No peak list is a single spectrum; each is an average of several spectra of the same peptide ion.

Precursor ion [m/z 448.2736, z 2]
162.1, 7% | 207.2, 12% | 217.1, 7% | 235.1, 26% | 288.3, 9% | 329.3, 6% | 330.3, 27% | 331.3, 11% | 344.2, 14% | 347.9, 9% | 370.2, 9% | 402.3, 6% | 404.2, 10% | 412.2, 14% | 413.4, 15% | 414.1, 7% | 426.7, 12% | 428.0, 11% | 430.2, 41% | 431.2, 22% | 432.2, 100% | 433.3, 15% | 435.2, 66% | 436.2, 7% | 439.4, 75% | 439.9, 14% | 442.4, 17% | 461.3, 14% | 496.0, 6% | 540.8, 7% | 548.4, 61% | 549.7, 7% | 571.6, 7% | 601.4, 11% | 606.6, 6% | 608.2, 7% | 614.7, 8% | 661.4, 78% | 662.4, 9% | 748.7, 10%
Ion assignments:
- 661.4: y5
- 439.4: prec-H2O++
- 435.2: y3
- 548.4: y4
- 330.3: b3-H2O
- 235.1: b2
- 461.3: b4
- 207.2: a2
- 748.7: y6
- 288.3: y2
- 662.4: y5 isotope
- 436.2: y3 isotope
- 608.2: b5
- 217.1: b2-H2O
Best candidate: FSLIFLR (99%)
Backbone bonds with an ion: 5 of 6 | Species: Schizosaccharomyces pombe | Stretches of unproven order: L6-R7

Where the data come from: The sample was taken from Schizosaccharomyces pombe. Precursor fragmentation: CID. Fragment m/z values are accurate only to about 0.5.